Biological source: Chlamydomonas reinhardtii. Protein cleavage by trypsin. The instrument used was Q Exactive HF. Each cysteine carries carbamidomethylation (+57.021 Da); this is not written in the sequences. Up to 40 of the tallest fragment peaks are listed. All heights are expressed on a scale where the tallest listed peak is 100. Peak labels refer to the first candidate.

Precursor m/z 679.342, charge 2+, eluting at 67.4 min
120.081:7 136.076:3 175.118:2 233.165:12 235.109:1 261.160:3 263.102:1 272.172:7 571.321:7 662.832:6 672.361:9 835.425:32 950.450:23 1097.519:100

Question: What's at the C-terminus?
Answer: That is arginine (R).

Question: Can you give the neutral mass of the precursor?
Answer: It comes to 1356.669 Da, via (m/z − 1.00728) × 2.

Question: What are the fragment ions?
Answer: F immonium at 120.081, Y immonium at 136.076, y1 at 175.118, a2 at 233.165, b2 at 261.160, internal-FD at 263.102, y2 at 272.172, y5 at 571.321, y6 at 672.361, y7 at 835.425, y8 at 950.450, y9 at 1097.519

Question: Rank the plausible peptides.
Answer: FIFDYTGIEPR 0.99

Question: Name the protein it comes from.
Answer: Lipid desaturase domain-containing protein (CHLRE_16g673001v5, A0A2K3CVL1), residues 413 to 423.

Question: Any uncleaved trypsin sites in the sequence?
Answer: No missed cleavages.